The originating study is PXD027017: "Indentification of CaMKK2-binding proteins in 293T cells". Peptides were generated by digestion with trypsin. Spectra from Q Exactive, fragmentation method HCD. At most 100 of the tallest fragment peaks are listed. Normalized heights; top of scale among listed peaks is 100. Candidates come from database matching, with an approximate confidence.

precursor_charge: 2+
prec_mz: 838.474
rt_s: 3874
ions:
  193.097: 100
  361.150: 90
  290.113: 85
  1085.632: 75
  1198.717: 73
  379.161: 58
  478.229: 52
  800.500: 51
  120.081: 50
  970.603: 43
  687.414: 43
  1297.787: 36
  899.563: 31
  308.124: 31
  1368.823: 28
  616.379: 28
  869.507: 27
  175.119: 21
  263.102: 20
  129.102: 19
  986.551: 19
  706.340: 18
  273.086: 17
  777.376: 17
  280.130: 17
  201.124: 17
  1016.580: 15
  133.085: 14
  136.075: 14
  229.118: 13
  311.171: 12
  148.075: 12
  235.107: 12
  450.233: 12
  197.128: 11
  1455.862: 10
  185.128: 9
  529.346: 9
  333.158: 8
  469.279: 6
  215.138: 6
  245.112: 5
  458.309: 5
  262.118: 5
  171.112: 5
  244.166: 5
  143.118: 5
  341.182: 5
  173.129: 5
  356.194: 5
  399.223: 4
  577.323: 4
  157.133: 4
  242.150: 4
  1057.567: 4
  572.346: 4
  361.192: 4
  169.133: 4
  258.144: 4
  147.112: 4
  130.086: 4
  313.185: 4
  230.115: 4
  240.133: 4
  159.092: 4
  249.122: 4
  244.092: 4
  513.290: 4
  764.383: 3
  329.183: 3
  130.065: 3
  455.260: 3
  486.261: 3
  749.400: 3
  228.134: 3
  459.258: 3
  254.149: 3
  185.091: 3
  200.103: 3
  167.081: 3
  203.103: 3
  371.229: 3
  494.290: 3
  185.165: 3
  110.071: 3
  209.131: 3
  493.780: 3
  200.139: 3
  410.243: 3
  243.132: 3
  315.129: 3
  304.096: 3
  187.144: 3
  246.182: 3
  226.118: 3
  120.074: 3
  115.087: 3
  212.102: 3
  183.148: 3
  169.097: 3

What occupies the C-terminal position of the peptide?
Arginine (R).

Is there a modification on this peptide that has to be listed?
Modified: yes (carbamidomethylation on the N-terminus).

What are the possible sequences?
- (+57.02)-YSAVLDAVIASAGLLR, strong

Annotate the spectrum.
175.119 [y1] | 458.309 [y4] | 529.346 [y5] | 616.379 [y6] | 687.414 [y7] | 800.500 [y8] | 899.563 [y9] | 970.603 [y10] | 1085.632 [y11] | 1198.717 [y12] | 1297.787 [y13] | 1368.823 [y14] | 1455.862 [y15] | 308.124 [b2] | 379.161 [b3] | 478.229 [b4] | 706.340 [b6] | 777.376 [b7] | 290.113 [b2-H2O] | 361.150 [b3-H2O] | 193.097 [a1] | 280.130 [a2] | 450.233 [a4] | 143.118 [internal AV-CO] | 157.133 [internal IA-CO] | 171.112 [internal AV] | 185.128 [internal IA] | 201.124 [internal LD-CO] | 212.102 [internal ASA-H2O] | 229.118 [internal LD] | 230.115 [internal ASA] | 240.133 [internal SAV-H2O] | 242.150 [internal AGL] | 258.144 [internal SAV] | 329.183 [internal SAGL] | 371.229 [internal SAVL] | 399.223 [internal AVLD] | 136.075 [immonium Y]

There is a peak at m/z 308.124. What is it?
m/z 308.124 is b2: the first 2 residues (YS), charge 1+.

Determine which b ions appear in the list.
b2, b3, b4, b6 and b7.

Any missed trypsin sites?
Missed sites: 0.

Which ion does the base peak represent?
m/z 193.097 is assigned as a1, that is, the first residue (Y), charge 1+, minus CO.